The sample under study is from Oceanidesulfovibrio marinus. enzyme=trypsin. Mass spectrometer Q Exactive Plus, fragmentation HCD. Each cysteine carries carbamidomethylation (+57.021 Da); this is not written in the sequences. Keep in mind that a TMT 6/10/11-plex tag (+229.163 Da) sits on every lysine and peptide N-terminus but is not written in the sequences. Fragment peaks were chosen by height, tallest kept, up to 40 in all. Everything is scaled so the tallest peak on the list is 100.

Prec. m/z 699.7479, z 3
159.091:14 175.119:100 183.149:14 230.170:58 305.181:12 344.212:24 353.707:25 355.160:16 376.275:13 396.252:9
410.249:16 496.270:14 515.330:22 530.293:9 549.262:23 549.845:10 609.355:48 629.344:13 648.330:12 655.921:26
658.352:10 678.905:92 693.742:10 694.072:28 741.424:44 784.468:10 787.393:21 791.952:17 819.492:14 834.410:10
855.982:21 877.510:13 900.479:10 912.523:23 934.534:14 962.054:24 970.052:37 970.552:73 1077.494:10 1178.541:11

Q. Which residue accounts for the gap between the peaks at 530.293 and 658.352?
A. The gap comes to 128.059. The residue that fits is glutamine (Q), residue mass 128.059.

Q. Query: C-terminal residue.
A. R (arginine).

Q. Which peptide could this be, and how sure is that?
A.
1. NWQELVKPEQIVR (99%)

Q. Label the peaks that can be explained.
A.
mz,ion
159.091,imm(W)
175.119,y1
230.170,intact tag
344.212,b1
355.160,int(PEQ)
515.330,y4
530.293,b2
549.845,y7++
655.921,y9++
658.352,b3
678.905,b7++
693.742,parent-H2O+++
694.072,parent-NH3+++
741.424,y6
784.468,y11++
787.393,b4
791.952,b9++
855.982,b10++
877.510,y12++
900.479,b5
912.523,b11++
962.054,b12++